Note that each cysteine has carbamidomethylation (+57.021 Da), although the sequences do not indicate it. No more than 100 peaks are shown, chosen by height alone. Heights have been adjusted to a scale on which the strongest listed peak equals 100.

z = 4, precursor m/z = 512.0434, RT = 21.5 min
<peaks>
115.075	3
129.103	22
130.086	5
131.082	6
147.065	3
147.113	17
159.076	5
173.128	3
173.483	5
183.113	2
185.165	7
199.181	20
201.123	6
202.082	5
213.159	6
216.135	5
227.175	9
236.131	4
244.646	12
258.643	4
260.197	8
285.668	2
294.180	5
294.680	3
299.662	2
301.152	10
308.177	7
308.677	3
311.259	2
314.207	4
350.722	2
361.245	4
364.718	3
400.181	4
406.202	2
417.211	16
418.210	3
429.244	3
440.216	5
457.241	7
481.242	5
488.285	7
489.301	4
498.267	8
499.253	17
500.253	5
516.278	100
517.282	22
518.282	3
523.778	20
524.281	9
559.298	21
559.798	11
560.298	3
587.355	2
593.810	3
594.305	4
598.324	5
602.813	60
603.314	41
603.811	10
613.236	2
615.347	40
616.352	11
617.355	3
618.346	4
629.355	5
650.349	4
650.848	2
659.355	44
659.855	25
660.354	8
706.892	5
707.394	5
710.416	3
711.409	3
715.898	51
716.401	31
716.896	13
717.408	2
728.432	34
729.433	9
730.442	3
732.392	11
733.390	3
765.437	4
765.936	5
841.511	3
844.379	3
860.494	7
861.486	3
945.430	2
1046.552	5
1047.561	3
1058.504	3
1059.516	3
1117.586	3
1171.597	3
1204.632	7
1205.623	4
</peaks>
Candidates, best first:
  SKSNVVLLSAGEKNEQTIK	90%
Modifications: none
Explained intensity: 90%
Source protein: B-lymphocyte antigen CD20 (Ms4a1, P19437)
Location: 217-235
Precursor neutral mass: 2044.144 Da
Stretches of unproven order: S1-K2, S3-N4, G11-K13
Peak identities: 129.103 (y1-H2O), 130.086 (y1-NH3), 131.082 (int SA-CO), 147.113 (y1), 159.076 (int SA), 173.128 (int LS-CO), 183.113 (int LS-H2O), 185.165 (int VL-CO), 199.181 (int LL-CO), 201.123 (int LS), 202.082 (int SN), 213.159 (int VL), 216.135 (b2), 227.175 (int LL), 258.643 (b5²⁺), 260.197 (y2), 299.662 (b6-NH3²⁺), 301.152 (int SNV), 308.177 (b6²⁺), 308.677 (b6²⁺ 13C), 314.207 (int LLS), 361.245 (y3), 364.718 (b7²⁺), 400.181 (b4-NH3), 417.211 (b4), 418.210 (b4 13C), 429.244 (int KSNV), 488.285 (a5), 489.301 (y4), 498.267 (b5-H2O), 499.253 (b5-NH3), 500.253 (b5-NH3 13C), 516.278 (b5), 517.282 (b5 13C), 518.282 (b5 13C2), 523.778 (y9²⁺), 524.281 (y9²⁺ 13C), 559.298 (y10²⁺), 559.798 (y10²⁺ 13C), 560.298 (y10²⁺ 13C2), 587.355 (a6), 593.810 (y11-H2O²⁺), 594.305 (y11-NH3²⁺), 598.324 (b6-NH3), 602.813 (y11²⁺), 603.314 (y11²⁺ 13C), 603.811 (y11²⁺ 13C2), 615.347 (b6), 616.352 (b6 13C), 617.355 (b6 13C2), 618.346 (y5), 650.349 (y12-H2O²⁺), 650.848 (y12-H2O²⁺ 13C), 659.355 (y12²⁺), 659.855 (y12²⁺ 13C), 660.354 (y12²⁺ 13C2), 706.892 (y13-H2O²⁺), 707.394 (y13-H2O²⁺ 13C), 710.416 (b7-H2O), 711.409 (b7-NH3), 715.898 (y13²⁺), 716.401 (y13²⁺ 13C), 716.896 (y13²⁺ 13C2), 728.432 (b7), 729.433 (b7 13C), 730.442 (b7 13C2), 732.392 (y6), 733.390 (y6 13C), 765.437 (y14²⁺), 765.936 (y14²⁺ 13C), 841.511 (b8), 1046.552 (y9), 1047.561 (y9 13C), 1117.586 (y10)

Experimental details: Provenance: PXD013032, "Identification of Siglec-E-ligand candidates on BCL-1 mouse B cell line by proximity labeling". The sample originates from Mus musculus. The sample: strain: BCL-1; material: B cell line cells; treatment: Siglec-E-Fc bait; extract: streptavidin-enriched biotinylated proteins; fraction: gel area 5. Proteins were cut into peptides with trypsin. The mass spectrometer used was Orbitrap Fusion, with HCD as the fragmentation method.